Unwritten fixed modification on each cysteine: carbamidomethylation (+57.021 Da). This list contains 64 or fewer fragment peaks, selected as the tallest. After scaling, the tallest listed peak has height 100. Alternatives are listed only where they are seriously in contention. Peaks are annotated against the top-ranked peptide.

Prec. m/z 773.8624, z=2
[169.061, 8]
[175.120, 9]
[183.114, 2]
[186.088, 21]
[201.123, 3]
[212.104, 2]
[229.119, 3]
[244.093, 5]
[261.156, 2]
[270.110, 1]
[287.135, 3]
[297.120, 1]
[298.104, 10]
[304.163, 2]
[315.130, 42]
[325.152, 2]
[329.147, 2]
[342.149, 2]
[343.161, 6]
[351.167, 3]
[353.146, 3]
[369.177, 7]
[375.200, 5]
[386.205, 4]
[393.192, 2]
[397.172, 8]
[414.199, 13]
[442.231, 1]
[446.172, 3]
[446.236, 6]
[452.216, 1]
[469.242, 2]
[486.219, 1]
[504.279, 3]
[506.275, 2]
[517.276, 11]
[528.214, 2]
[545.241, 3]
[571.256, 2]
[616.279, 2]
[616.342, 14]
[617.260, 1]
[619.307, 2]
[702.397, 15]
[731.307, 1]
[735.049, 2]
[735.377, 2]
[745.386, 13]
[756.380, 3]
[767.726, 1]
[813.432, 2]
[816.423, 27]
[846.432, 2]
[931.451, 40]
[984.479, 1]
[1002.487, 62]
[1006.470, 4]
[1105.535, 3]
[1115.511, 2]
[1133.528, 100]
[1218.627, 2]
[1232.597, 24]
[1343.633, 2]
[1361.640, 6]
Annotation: {"175.120": "y1", "304.163": "y2", "375.200": "y3", "446.236": "y4", "517.276": "y5", "616.342": "y6", "745.386": "y7", "816.423": "y8", "931.451": "y9", "1002.487": "y10", "1133.528": "y11", "1232.597": "y12", "1361.640": "y13", "186.088": "b2", "315.130": "b3", "414.199": "b4", "545.241": "b5", "616.279": "b6", "731.307": "b7", "984.479": "y10-H2O", "1115.511": "y11-H2O", "1343.633": "y13-H2O", "169.061": "b2-NH3", "297.120": "b3-H2O", "298.104": "b3-NH3", "397.172": "b4-NH3", "528.214": "b5-NH3", "287.135": "a3", "386.205": "a4", "201.123": "int. EV-CO", "229.119": "int. EV", "244.093": "int. NE", "325.152": "int. NEV-H2O", "343.161": "int. NEV"}
Peptide call: ANEVMADAEVAAAER (prob. 0.99)
PTMs: none | Formula: C62H103N19O25S | Precursor error: +0.6 ppm | Share of listed intensity explained: 85% | Bonds covered: 13 of 14 | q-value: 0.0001 | Organism: Chlamydomonas reinhardtii | Neutral mass: 1545.710 Da | Residues whose order the peaks leave open: A1-N2

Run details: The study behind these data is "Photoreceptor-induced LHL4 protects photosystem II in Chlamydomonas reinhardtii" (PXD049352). Sample from Chlamydomonas reinhardtii. The protease used was trypsin. MS instrument: Orbitrap Exploris 480.